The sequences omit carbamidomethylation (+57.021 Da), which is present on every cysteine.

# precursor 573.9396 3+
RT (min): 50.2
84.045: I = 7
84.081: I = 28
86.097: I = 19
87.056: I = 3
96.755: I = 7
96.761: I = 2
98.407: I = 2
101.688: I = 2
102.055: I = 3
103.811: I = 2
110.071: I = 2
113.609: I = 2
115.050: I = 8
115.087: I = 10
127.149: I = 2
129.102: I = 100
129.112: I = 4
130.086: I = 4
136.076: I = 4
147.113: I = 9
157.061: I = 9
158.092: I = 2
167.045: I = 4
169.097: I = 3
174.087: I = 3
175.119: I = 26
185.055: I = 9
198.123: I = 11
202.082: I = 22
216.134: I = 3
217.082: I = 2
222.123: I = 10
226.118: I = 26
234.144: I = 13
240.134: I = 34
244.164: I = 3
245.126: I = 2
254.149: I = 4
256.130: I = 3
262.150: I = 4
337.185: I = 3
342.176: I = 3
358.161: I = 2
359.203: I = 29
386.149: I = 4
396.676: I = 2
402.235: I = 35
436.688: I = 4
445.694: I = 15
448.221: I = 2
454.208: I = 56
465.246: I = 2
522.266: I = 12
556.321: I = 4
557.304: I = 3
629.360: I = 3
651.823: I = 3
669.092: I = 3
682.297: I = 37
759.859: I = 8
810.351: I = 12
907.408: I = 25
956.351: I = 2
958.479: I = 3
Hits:
- SNTDSEKAEENLPASK (0.90)
PTMs: none
Calculated monoisotopic mass: 1718.7959 Da
Matched intensity: 40%
From protein: Uncharacterized protein (TRIADDRAFT_59650, B3S623)
Position in protein: 118-133
Precursor neutral mass: 1718.797 Da
Ions assigned:
84.045: I = 7 = imm. E-H2O
84.081: I = 28 = imm. K-NH3
86.097: I = 19 = imm. L/I
87.056: I = 3 = imm. N
96.755: I = 7 = unassigned
96.761: I = 2 = unassigned
98.407: I = 2 = unassigned
101.688: I = 2 = unassigned
102.055: I = 3 = imm. E
103.811: I = 2 = unassigned
110.071: I = 2 = unassigned
113.609: I = 2 = unassigned
115.050: I = 8 = unassigned
115.087: I = 10 = unassigned
127.149: I = 2 = unassigned
129.102: I = 100 = y1-H2O
129.112: I = 4 = unassigned
130.086: I = 4 = y1-NH3
136.076: I = 4 = unassigned
147.113: I = 9 = y1
157.061: I = 9 = unassigned
158.092: I = 2 = unassigned
167.045: I = 4 = unassigned
169.097: I = 3 = unassigned
174.087: I = 3 = a2
175.119: I = 26 = unassigned
185.055: I = 9 = b2-NH3
198.123: I = 11 = unassigned
202.082: I = 22 = b2
216.134: I = 3 = y2-H2O
217.082: I = 2 = unassigned
222.123: I = 10 = unassigned
226.118: I = 26 = unassigned
234.144: I = 13 = y2
240.134: I = 34 = unassigned
244.164: I = 3 = unassigned
245.126: I = 2 = unassigned
254.149: I = 4 = unassigned
256.130: I = 3 = unassigned
262.150: I = 4 = unassigned
337.185: I = 3 = unassigned
342.176: I = 3 = unassigned
358.161: I = 2 = unassigned
359.203: I = 29 = unassigned
386.149: I = 4 = unassigned
396.676: I = 2 = unassigned
402.235: I = 35 = y4
436.688: I = 4 = unassigned
445.694: I = 15 = unassigned
448.221: I = 2 = unassigned
454.208: I = 56 = unassigned
465.246: I = 2 = unassigned
522.266: I = 12 = unassigned
556.321: I = 4 = unassigned
557.304: I = 3 = unassigned
629.360: I = 3 = y6
651.823: I = 3 = y12(2+)
669.092: I = 3 = unassigned
682.297: I = 37 = unassigned
759.859: I = 8 = y14(2+)
810.351: I = 12 = unassigned
907.408: I = 25 = unassigned
956.351: I = 2 = unassigned
958.479: I = 3 = y9

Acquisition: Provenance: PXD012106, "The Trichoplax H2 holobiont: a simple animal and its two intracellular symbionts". Derived from Trichoplax sp. H2. Experimental condition: material: whole animals. Digestion protease: trypsin. The measurements used Q Exactive as the mass spectrometer and HCD for fragmentation.